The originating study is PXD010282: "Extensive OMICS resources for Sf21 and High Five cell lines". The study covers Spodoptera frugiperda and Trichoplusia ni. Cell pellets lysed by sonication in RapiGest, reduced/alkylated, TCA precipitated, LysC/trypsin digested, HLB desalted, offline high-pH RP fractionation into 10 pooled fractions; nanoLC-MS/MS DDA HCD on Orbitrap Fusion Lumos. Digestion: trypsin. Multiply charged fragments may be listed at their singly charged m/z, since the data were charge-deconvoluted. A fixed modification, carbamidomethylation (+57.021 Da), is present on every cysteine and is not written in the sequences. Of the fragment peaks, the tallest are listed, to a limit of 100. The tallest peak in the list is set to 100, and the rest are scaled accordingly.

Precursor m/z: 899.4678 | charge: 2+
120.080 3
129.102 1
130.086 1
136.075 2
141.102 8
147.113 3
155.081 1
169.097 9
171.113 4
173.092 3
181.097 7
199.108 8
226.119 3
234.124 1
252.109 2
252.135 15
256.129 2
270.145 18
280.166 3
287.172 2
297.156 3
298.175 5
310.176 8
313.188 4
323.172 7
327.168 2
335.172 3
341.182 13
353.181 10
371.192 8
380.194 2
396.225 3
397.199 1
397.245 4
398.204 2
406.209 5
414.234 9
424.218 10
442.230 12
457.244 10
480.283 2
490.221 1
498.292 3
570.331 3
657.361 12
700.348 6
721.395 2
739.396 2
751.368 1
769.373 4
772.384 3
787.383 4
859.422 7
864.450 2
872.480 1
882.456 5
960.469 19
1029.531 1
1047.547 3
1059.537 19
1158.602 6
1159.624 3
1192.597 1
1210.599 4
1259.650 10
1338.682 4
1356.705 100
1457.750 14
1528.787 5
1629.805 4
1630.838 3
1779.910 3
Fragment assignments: 147.113 is y1 +K; 310.176 is y2 +Y; 457.244 is y3 +F; 570.331 is y4 +I; 657.361 is y5 +S; 772.384 is y6 +D; 859.422 is y7 +S; 960.469 is y8 +T; 1059.537 is y9 +V; 1158.602 is y10 +V; 1259.650 is y11 +T; 1356.705 is y12 +P; 1457.750 is y13 +T; 1528.787 is y14 +A; 169.097 is b2 +AP; 270.145 is b3 +T; 341.182 is b4 +A; 442.230 is b5 +T; 739.396 is b8 +PTV; 129.102 is y1-H2O; 130.086 is y1-NH3; 1338.682 is y12-H2O; 252.135 is b3-H2O; 323.172 is b4-H2O; 424.218 is b5-H2O; 721.395 is b8-H2O; 1210.599 is b13-H2O; 141.102 is a2; 313.188 is a4; 414.234 is a5; 155.081 is int. TA-H2O; 171.113 is int. PT-CO; 173.092 is int. TA; 181.097 is int. PT-H2O; 199.108 is int. PT; 280.166 is int. PTV-H2O; 298.175 is int. PTV; 371.192 is int. PTAT; 397.245 is int. PTVV; 498.292 is int. PTVVT; 120.080 is immonium F; 136.075 is immonium Y
Proposed sequence: APTATPTVVTSDSIFYK - 0.99
PTMs: none; Formula: C82H128N18O27; Mass error: +0.8 ppm; Share of listed intensity explained: 82%; Measured neutral mass: 1796.921 Da